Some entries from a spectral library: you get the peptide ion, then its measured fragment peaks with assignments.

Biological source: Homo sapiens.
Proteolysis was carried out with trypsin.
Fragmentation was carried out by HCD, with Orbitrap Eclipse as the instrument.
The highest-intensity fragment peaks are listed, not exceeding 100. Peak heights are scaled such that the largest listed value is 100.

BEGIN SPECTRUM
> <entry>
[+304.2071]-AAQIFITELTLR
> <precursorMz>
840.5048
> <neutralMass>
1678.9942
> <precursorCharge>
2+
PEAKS
• 110.071 = 8%
• 112.286 = 9%
• 112.315 = 7%
• 112.340 = 9%
• 112.343 = 7%
• 112.359 = 11%
• 112.363 = 10%
• 112.383 = 9%
• 112.389 = 10%
• 112.392 = 8%
• 112.418 = 9%
• 118.441 = 8%
• 118.472 = 10%
• 118.493 = 9%
• 118.496 = 9%
• 118.499 = 8%
• 118.514 = 10%
• 118.521 = 10%
• 118.546 = 8%
• 118.573 = 8%
• 120.081 = 16% = imm(F)
• 125.143 = 7%
• 125.172 = 10%
• 125.189 = 9%
• 125.193 = 7%
• 125.197 = 11%
• 125.217 = 8%
• 125.227 = 10%
• 125.252 = 9%
• 125.267 = 8%
• 140.248 = 8%
• 140.353 = 10%
• 140.357 = 11%
• 140.381 = 8%
• 140.393 = 7%
• 140.423 = 9%
• 148.923 = 10%
• 148.969 = 8%
• 148.987 = 8%
• 148.991 = 9%
• 149.012 = 8%
• 149.018 = 7%
• 149.064 = 10%
• 149.084 = 8%
• 158.373 = 8%
• 158.424 = 8%
• 158.448 = 9%
• 158.527 = 7%
• 168.761 = 7%
• 168.808 = 8%
• 168.834 = 10%
• 168.839 = 9%
• 168.859 = 9%
• 175.119 = 29% = y1
• 180.196 = 8%
• 180.235 = 9%
• 180.276 = 8%
• 180.335 = 10%
• 181.609 = 100%
• 181.615 = 22%
• 192.922 = 9%
• 192.928 = 8%
• 192.951 = 8%
• 206.954 = 9%
• 222.491 = 8%
• 230.170 = 14%
• 259.545 = 8%
• 263.352 = 8%
• 266.028 = 7%
• 305.214 = 19% = intact tag
• 348.256 = 13% = a1
• 368.146 = 8%
• 376.251 = 31% = b1
• 447.289 = 15% = b2
• 502.334 = 21% = y4
• 575.346 = 30% = b3
• 607.526 = 7%
• 622.387 = 16%
• 688.431 = 35% = b4
• 719.095 = 7%
• 732.425 = 12% = y6
• 753.428 = 9%
• 831.498 = 8% = precursor-H2O 2+
• 835.499 = 21% = b5
• 845.507 = 10% = y7
• 948.576 = 14% = b6
• 992.576 = 18% = y8
• 1105.660 = 12% = y9
• 1304.757 = 32% = y11
• 1447.829 = 8%
• 1450.833 = 9%
• 1506.854 = 9%
• 1507.849 = 12%
• 1518.865 = 46%
• 1519.861 = 68%
• 1521.873 = 16%
• 1522.875 = 28%
• 1523.877 = 40%
• 1524.881 = 74%
• 1551.858 = 9%
END SPECTRUM
Reliability: confident

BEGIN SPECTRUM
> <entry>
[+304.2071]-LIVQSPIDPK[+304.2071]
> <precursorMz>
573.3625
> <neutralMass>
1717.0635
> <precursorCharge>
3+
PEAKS
• 110.071 = 4%
• 120.081 = 1%
• 136.076 = 3%
• 157.097 = 4% = int SP-CO
• 167.081 = 1% = int SP-H2O
• 171.076 = 1%
• 181.061 = 2%
• 181.610 = 4%
• 183.149 = 23% = int PI-CO
• 185.092 = 5% = int SP
• 198.087 = 8% = int QS-H2O
• 199.071 = 1%
• 211.144 = 5% = int PI
• 216.098 = 2% = int QS
• 228.134 = 3% = int VQ
• 229.118 = 1% = int ID
• 230.170 = 7%
• 232.177 = 2%
• 250.119 = 2%
• 254.186 = 2%
• 274.188 = 1%
• 274.690 = 22% = y2 2+
• 278.114 = 1%
• 279.682 = 1%
• 280.129 = 1%
• 280.165 = 2% = int SPI-H2O
• 297.156 = 3%
• 298.176 = 2% = int SPI
• 305.214 = 11% = intact tag
• 314.685 = 2%
• 315.729 = 4%
• 319.210 = 2%
• 323.225 = 2%
• 326.171 = 23% = int PID
• 332.203 = 1% = y3 2+
• 388.288 = 5%
• 390.303 = 10% = a1
• 413.203 = 5% = int SPID
• 414.269 = 4%
• 417.295 = 2%
• 418.298 = 50% = b1
• 423.275 = 1%
• 437.272 = 2% = y5 2+
• 440.285 = 1%
• 450.317 = 2%
• 451.320 = 33% = y1
• 461.304 = 2%
• 503.388 = 6% = a2
• 505.330 = 2%
• 508.341 = 1%
• 530.380 = 4%
• 531.382 = 76% = b2
• 533.325 = 2%
• 546.357 = 1%
• 547.370 = 5%
• 548.372 = 100% = y2
• 564.404 = 1%
• 566.347 = 1%
• 602.456 = 4% = a3
• 617.394 = 2%
• 618.414 = 1%
• 620.357 = 3%
• 629.449 = 2%
• 630.450 = 47% = b3
• 645.389 = 2% = y3-H2O
• 646.409 = 3%
• 647.477 = 4%
• 663.399 = 19% = y3
• 730.514 = 3% = a4
• 733.441 = 5%
• 745.477 = 1%
• 748.488 = 2%
• 758.508 = 20% = b4
• 776.483 = 2% = y4
• 801.551 = 1%
• 817.546 = 3% = a5
• 827.530 = 13% = b5-H2O
• 845.540 = 12% = b5
• 873.535 = 4% = y5
• 960.567 = 1% = y6
END SPECTRUM
Reliability: confident

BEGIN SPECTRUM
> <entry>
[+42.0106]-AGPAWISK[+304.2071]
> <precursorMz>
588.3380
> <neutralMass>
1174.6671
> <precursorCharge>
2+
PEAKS
• 110.071 = 3%
• 112.380 = 3%
• 118.506 = 2%
• 120.080 = 5%
• 136.075 = 7%
• 141.101 = 2% = int PA-CO
• 148.977 = 2%
• 149.001 = 2%
• 155.081 = 13% = int GP
• 158.092 = 4%
• 158.363 = 2%
• 158.432 = 2%
• 159.091 = 17% = imm(W)
• 168.850 = 3%
• 169.096 = 6% = int PA
• 170.059 = 2%
• 171.076 = 3% = b2
• 175.118 = 14%
• 181.611 = 41%
• 183.148 = 3%
• 198.123 = 3%
• 201.097 = 3%
• 201.123 = 3% = int IS
• 212.102 = 10%
• 213.086 = 3%
• 226.117 = 23% = int GPA
• 230.169 = 13%
• 232.176 = 3%
• 233.179 = 8%
• 240.133 = 7% = a3
• 257.123 = 4%
• 268.128 = 97% = b3
• 271.139 = 3%
• 272.069 = 2%
• 272.174 = 7%
• 281.123 = 6%
• 286.163 = 3%
• 299.134 = 7%
• 300.154 = 4%
• 302.702 = 4%
• 305.213 = 15% = intact tag
• 311.170 = 12% = a4
• 316.160 = 6%
• 321.154 = 8% = b4-H2O
• 322.186 = 8%
• 328.149 = 7%
• 328.161 = 3%
• 329.090 = 5%
• 331.231 = 5%
• 339.165 = 71% = b4
• 347.100 = 3%
• 355.175 = 7% = int PAW
• 366.731 = 9%
• 367.175 = 2%
• 376.249 = 3%
• 384.202 = 6%
• 388.286 = 7%
• 395.203 = 3%
• 402.249 = 7%
• 404.281 = 3%
• 412.196 = 6% = int GPAW
• 418.296 = 2%
• 420.239 = 3%
• 451.318 = 74% = y1
• 475.318 = 3%
• 480.241 = 3%
• 491.312 = 4%
• 497.250 = 4% = a5
• 498.251 = 7%
• 522.355 = 3%
• 523.282 = 3%
• 523.312 = 2%
• 525.243 = 9% = b5
• 526.247 = 13%
• 533.324 = 2%
• 534.319 = 4%
• 538.349 = 100% = y2
• 564.400 = 5%
• 566.345 = 3%
• 572.275 = 3%
• 604.393 = 3%
• 619.852 = 3%
• 639.332 = 3%
• 651.433 = 58% = y3
• 661.454 = 20%
• 680.320 = 2%
• 698.325 = 5%
• 718.474 = 18%
• 726.323 = 2%
• 732.454 = 3%
• 737.397 = 2%
• 753.370 = 8%
• 826.349 = 2%
• 837.510 = 10% = y4
• 838.514 = 16%
• 865.447 = 3%
• 878.503 = 6%
• 909.549 = 3%
• 1016.494 = 3%
• 1021.514 = 3%
END SPECTRUM
Reliability: probable